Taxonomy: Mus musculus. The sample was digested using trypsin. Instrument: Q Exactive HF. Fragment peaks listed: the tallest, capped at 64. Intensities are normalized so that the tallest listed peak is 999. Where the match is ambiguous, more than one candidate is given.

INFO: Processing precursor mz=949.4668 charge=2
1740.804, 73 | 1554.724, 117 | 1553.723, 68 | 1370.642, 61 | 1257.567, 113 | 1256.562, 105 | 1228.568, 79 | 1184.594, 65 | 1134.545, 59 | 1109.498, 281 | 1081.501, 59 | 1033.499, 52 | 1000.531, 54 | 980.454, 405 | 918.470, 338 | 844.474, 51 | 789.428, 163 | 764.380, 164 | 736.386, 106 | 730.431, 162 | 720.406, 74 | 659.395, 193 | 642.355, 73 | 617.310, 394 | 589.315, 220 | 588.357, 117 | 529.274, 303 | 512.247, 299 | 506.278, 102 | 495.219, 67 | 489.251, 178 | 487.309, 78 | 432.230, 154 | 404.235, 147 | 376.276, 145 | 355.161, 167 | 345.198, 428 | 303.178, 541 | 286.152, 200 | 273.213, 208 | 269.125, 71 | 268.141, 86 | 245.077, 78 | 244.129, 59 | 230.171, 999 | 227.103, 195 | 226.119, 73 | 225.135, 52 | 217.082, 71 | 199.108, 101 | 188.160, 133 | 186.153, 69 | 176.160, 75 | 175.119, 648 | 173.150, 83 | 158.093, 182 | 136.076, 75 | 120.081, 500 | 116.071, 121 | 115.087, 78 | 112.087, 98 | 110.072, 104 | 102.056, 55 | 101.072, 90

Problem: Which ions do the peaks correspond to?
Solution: y1 at 175.119, y2 at 303.178, y4 at 529.274, y5 at 642.355, y6 at 789.428, y7 at 918.470, y8 at 1033.499, y9 at 1134.545, y13 at 1553.723, b1 at 345.198, b2 at 432.230, b3 at 489.251, b4 at 617.310, b5 at 764.380, b7 at 980.454, b8 at 1109.498, b9 at 1256.562, y1-NH3 at 158.093, y2-NH3 at 286.152, y4-NH3 at 512.247, a2 at 404.235, a4 at 589.315, a5 at 736.386, a8 at 1081.501, a9 at 1228.568, int. PE-CO at 199.108, int. TD at 217.082, int. PE at 227.103, int. DE at 245.077, int. PEQ at 355.161, Imm-Q at 101.072, Imm-E at 102.056, Imm-R-NH3 at 112.087, Imm-F at 120.081, tag ion at 230.171, b9 iso1 at 1257.567, y13 iso1 at 1554.724

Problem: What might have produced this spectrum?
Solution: [TMT6plex]-DSGQFTDEFLPEQR, probability 0.99

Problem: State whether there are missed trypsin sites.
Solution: Zero missed sites.

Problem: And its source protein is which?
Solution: Nidogen-2 (Nid2, O88322), residues 1372 to 1385; number of other genes with the same peptide: 1.

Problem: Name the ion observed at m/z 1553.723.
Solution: What appears at m/z 1553.723 is y13, namely the last 13 residues (SGQFTDEFLPEQR), charge 1+.

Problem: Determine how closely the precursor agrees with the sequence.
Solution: A theoretical m/z of 949.4601 puts the error at +7.0 ppm.